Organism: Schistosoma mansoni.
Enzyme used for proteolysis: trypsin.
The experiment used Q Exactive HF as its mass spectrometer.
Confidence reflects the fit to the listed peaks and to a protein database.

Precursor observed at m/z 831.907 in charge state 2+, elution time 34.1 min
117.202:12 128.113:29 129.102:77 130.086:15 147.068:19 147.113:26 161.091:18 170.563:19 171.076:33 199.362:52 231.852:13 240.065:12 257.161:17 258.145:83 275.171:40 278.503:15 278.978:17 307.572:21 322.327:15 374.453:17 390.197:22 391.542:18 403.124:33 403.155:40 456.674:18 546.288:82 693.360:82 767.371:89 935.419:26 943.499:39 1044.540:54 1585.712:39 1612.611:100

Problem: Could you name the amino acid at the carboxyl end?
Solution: It is lysine (K).

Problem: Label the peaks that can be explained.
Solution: 129.102 is y1-18; 130.086 is y1-17; 147.113 is y1; 161.091 is a2; 171.076 is b2-18; 257.161 is y2-18; 258.145 is y2-17; 275.171 is y2; 390.197 is y3; 546.288 is y5; 693.360 is y6; 943.499 is y8; 1044.540 is y9

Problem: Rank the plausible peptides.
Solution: TSSTNQTLHFGVDQK, probability 99%

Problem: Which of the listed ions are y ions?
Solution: y1, y2, y3, y5, y6, y8 and y9.